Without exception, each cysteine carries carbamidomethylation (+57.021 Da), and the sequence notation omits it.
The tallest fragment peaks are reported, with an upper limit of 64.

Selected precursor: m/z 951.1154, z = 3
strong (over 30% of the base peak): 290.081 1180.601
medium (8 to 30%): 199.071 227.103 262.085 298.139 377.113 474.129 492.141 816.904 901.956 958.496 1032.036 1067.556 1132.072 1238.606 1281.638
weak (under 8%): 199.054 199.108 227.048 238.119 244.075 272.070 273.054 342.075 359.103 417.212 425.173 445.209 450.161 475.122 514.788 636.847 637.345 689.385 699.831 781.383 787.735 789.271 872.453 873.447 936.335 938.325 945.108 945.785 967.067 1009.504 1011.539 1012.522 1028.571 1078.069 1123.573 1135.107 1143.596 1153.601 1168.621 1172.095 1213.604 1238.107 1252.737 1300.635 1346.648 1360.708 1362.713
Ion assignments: y5 (689.385); y8 (1028.571); y8^2 (514.788); y10^2 (636.847); y12^2 (781.383); y13^2 (816.904); y14^2 (873.447); y15^2 (901.956); y16^2 (958.496); y17^2 (1032.036); y18^2 (1067.556); y19^2 (1132.072); y20^2 (1180.601); y21^2 (1238.107); y22^2 (1281.638); b2 (290.081); b3 (377.113); b4 (492.141); b7 (789.271); b8 (936.335); y8-NH3 (1011.539); y19-NH3^2 (1123.573); y20-NH3^2 (1172.095); b2-H2O (272.070); b3-H2O (359.103); b4-H2O (474.129); a2 (262.085); p-H2O^3 (945.108); int. PE-CO (199.108); int. PE (227.103); int. PEA (298.139); int. PEAF (445.209); y21^2+i (1238.606)
Possible peptides:
1) CESDPEAFIGIACEMIPLEVVCRR, 0.99
Formula: C120H195N33O39S4; Precursor error: +2.5 ppm; Protein match: PurE domain-containing protein (NEMVEDRAFT_v1g142804, A7T273); Taxon: Nematostella vectensis; Precursor neutral mass: 2850.324 Da; Order not shown by the fragments: C1-E2, C13-E14, M15-I16, P17-E19, V20-R24

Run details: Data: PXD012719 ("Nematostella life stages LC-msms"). The material is from Nematostella vectensis. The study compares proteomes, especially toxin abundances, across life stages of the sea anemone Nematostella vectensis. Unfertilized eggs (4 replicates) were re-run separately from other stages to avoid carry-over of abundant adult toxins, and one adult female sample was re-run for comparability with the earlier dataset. Proteins were cut into peptides with trypsin. Note that the data were acquired on Q Exactive with HCD fragmentation.